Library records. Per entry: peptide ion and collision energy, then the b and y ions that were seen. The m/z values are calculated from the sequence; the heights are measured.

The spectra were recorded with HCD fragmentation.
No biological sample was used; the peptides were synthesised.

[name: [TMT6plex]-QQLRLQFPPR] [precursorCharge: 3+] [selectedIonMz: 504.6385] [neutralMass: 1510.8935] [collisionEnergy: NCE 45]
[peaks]
120.081,100.0 [immonium F] 175.119,73.0 [y1] 272.172,15.0 [y2] 358.229,30.0 [b1] 369.224,31.0 [y3] 378.240,22.0 [b4(2+)] 434.782,9.0 [b5(2+)] 486.287,41.0 [b2] 498.811,49.0 [b6(2+)] 516.293,20.0 [y4]
572.345,6.0 [b7(2+)] 577.843,3.0 [y9(2+)] 599.371,15.0 [b3] 644.352,13.0 [y5] 757.436,17.0 [y6] 996.615,3.0 [b6] 1143.684,19.0 [b7]
END

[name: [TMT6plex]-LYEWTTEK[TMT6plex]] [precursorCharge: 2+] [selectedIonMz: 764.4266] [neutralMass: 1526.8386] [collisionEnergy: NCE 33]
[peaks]
343.254,80.0 [b1] 376.276,100.0 [y1] 505.318,15.0 [y2] 506.318,22.0 [b2] 606.366,15.0 [y3] 635.360,100.0 [b3] 707.414,49.0 [y4] 821.440,20.0 [b4] 893.493,60.0 [y5] 922.487,15.0 [b5]
1022.536,44.0 [y6] 1152.578,18.0 [b7] 1185.599,70.0 [y7]
END

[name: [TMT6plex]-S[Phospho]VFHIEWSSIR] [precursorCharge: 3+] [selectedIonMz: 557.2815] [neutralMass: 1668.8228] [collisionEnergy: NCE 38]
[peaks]
175.119,32.0 [y1] 288.203,5.0 [y2] 375.235,10.0 [y3] 390.686,81.0 [b4(2+)] 397.169,13.0 [b1] 447.228,7.0 [b5(2+)] 462.267,36.0 [y4] 496.237,5.0 [b2] 511.749,18.0 [b6(2+)] 514.270,11.0 [y8(2+)]
587.804,2.0 [y9(2+)] 604.789,3.0 [b7(2+)] 643.305,59.0 [b3] 648.346,80.0 [y5] 777.389,100.0 [y6] 780.364,13.0 [b4] 890.473,40.0 [y7] 1027.532,4.0 [y8]
END

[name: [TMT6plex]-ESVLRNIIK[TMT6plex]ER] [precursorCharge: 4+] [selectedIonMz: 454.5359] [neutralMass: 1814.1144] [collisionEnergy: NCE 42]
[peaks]
175.119,73.0 [y1] 304.162,11.0 [y2] 331.213,18.0 [y3(2+)] 359.213,41.0 [b1] 387.755,18.0 [y4(2+)] 407.753,25.0 [b5(2+)] 444.297,15.0 [y5(2+)] 446.245,100.0 [b2] 457.300,4.0 [y9(3+)] 464.774,40.0 [b6(2+)]
486.310,9.0 [y10(3+)] 501.319,28.0 [y6(2+)] 521.316,16.0 [b7(2+)] 545.313,74.0 [b3] 577.858,7.0 [b8(2+)] 658.397,28.0 [b4] 661.419,7.0 [y3] 728.962,9.0 [y10(2+)] 1001.630,6.0 [y6]
END

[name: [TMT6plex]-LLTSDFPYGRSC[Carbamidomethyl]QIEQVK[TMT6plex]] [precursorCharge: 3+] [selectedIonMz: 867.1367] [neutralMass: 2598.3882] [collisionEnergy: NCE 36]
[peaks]
343.254,54.0 [b1] 376.276,67.0 [y1] 456.338,29.0 [b2] 475.344,16.0 [y2] 557.386,13.0 [b3] 603.403,19.0 [y3] 644.418,6.0 [b4] 688.880,2.0 [y9(2+)] 732.445,21.0 [y4] 759.445,96.0 [b5]
845.529,11.0 [y5] 847.448,23.0 [y12(2+)] 877.940,8.0 [b13(2+)] 906.513,29.0 [b6] 920.982,100.0 [y13(2+)] 934.482,3.0 [b14(2+)] 973.588,5.0 [y6] 978.496,7.0 [y14(2+)] 999.004,15.0 [b15(2+)] 1022.012,10.0 [y15(2+)]
1063.033,12.0 [b16(2+)] 1072.536,21.0 [y16(2+)] 1112.567,8.0 [b17(2+)] 1129.078,27.0 [y17(2+)] 1166.630,5.0 [b8] 1220.651,14.0 [y8] 1223.651,34.0 [b9]
END

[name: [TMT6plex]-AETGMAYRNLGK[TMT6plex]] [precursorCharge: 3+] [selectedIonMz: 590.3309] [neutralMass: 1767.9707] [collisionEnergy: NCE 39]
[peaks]
301.207,28.0 [b1] 376.276,32.0 [y1] 408.766,9.0 [y5(2+)] 430.250,34.0 [b2] 433.297,100.0 [y2] 490.298,7.0 [y6(2+)] 531.298,11.0 [b3] 546.381,39.0 [y3] 555.284,30.0 [b8(2+)] 588.319,57.0 [b4]
612.306,17.0 [b9(2+)] 619.847,15.0 [y9(2+)] 660.424,59.0 [y4] 670.371,50.0 [y10(2+)] 697.358,7.0 [b11(2+)] 719.360,73.0 [b5] 734.893,26.0 [y11(2+)] 790.397,81.0 [b6] 953.460,11.0 [b7]
END

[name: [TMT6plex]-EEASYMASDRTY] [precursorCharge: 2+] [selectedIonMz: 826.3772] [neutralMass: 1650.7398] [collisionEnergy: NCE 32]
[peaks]
182.081,6.0 [y1] 283.129,15.0 [y2] 359.213,43.0 [b1] 439.230,100.0 [y3] 488.255,49.0 [b2] 554.257,6.0 [y4] 559.292,29.0 [b3] 641.289,11.0 [y5] 646.325,42.0 [b4] 685.316,62.0 [b10(2+)]
712.326,15.0 [y6] 735.840,22.0 [b11(2+)] 809.388,81.0 [b5] 843.367,21.0 [y7] 940.428,61.0 [b6] 1006.430,15.0 [y8] 1011.465,42.0 [b7] 1093.462,28.0 [y9] 1098.497,14.0 [b8] 1164.499,45.0 [y10]
1213.524,59.0 [b9] 1293.542,42.0 [y11]
END

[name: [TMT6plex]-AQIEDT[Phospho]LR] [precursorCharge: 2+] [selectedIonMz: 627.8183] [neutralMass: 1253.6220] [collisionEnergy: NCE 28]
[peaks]
175.119,45.0 [y1] 288.203,100.0 [y2] 301.207,8.0 [b1] 429.266,9.0 [b2] 469.217,4.0 [y3] 542.350,7.0 [b3] 584.244,3.0 [y4] 671.393,18.0 [b4] 786.419,35.0 [b5] 967.434,2.0 [b6]
1080.518,3.0 [b7]
END